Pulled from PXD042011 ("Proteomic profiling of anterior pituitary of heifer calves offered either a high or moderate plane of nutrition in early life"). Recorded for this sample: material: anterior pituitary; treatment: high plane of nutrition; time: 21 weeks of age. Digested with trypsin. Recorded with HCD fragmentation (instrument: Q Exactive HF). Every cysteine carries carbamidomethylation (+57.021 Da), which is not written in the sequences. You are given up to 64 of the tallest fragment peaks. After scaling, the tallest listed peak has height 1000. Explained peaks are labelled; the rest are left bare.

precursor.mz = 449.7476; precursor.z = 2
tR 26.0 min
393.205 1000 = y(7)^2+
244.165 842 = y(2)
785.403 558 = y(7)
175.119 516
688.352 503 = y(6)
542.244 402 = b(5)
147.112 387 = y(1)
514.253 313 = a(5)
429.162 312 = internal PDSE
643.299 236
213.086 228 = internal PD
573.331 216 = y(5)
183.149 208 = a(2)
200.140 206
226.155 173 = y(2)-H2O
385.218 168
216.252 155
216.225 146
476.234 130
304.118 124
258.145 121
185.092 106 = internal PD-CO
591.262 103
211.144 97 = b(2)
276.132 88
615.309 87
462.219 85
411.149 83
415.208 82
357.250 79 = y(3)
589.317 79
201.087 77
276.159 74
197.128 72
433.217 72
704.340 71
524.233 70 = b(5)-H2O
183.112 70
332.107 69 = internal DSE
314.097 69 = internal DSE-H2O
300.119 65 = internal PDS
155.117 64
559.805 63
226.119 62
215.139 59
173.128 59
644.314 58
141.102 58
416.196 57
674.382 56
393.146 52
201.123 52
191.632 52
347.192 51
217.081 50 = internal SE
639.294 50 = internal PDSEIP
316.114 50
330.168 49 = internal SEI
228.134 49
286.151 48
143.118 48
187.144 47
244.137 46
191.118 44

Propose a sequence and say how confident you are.
1. LPDSEIPK 99%